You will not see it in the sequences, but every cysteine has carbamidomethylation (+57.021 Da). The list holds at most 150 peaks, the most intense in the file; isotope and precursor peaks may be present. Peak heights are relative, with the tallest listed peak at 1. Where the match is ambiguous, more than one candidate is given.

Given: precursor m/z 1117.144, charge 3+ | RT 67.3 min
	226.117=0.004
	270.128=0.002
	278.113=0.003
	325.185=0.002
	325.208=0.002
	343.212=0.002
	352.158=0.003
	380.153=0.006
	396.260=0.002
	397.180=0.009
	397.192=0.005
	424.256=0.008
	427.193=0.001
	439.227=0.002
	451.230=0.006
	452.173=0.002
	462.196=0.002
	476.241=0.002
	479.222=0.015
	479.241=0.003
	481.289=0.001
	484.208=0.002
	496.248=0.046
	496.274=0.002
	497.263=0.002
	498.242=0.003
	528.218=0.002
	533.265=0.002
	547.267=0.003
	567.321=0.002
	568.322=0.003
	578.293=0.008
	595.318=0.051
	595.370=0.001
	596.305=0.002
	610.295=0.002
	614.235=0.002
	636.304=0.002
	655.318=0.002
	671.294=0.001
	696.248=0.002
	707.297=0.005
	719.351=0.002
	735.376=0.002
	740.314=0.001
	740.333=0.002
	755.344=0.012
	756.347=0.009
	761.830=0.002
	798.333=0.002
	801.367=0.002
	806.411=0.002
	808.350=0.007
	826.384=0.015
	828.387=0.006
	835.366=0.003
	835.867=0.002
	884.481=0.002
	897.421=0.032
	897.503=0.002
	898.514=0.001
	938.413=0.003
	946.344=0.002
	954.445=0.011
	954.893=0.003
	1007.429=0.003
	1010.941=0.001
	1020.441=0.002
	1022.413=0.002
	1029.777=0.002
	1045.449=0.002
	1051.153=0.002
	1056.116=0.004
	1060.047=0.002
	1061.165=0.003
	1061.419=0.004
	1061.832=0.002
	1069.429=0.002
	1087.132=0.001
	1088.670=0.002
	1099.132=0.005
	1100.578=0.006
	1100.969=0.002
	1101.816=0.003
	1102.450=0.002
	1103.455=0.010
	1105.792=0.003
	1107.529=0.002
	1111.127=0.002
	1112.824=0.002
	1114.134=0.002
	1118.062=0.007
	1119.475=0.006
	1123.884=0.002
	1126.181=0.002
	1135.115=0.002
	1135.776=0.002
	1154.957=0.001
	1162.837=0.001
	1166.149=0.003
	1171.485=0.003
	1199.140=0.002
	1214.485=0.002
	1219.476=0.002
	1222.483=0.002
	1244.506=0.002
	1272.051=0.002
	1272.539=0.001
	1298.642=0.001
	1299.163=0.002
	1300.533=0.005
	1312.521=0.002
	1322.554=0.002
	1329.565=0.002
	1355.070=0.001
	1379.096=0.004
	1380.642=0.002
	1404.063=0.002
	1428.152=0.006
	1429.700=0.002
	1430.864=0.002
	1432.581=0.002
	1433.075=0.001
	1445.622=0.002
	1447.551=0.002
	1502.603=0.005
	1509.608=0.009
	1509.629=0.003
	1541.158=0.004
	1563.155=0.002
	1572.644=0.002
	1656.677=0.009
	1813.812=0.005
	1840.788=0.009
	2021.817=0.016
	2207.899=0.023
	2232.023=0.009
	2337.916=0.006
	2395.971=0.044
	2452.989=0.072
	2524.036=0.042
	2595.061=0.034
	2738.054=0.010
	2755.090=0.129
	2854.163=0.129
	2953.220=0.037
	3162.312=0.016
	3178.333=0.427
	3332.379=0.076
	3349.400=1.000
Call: GNPQVVCAAGGMWNNHFPTCEDVTCEAAEK
How sure: 90%
Runners-up: none close
Theoretical neutral mass: 3348.4057 Da
Intensity explained: 86%
Annotation: 3349.400 = parent, 3178.333 = y28, 2755.090 = y24, 2854.163 = y25, 2452.989 = y21, 595.318 = b6, 496.248 = b5, 2395.971 = y20, 2524.036 = y22, 2953.220 = y26, 2595.061 = y23, 897.421 = b9, 2207.899 = y18, 2021.817 = y17, 479.222 = b5-NH3, 826.384 = b8, 755.344 = b7, 954.445 = b10, 2738.054 = y24-NH3, 1509.608 = y13, 1840.788 = b17, 397.180 = b4, 1656.677 = y14, 756.347 = b7+i, 578.293 = b6-NH3, 424.256 = internal-PQVV, 808.350 = y7, 380.153 = b4-NH3, 707.297 = y6, 226.117 = internal-PQ, 1541.158 = y27^2, 547.267 = y5, 325.185 = internal-PQV, 1111.127 = parent-H2O^3, 439.227 = internal-NPQV, 567.321 = a6, 655.318 = internal-PQVVCA, 1010.941 = b19-H2O^2

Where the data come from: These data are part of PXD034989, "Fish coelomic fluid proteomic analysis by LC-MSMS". The proteins underwent trypsin digestion. Run on timsTOF Pro.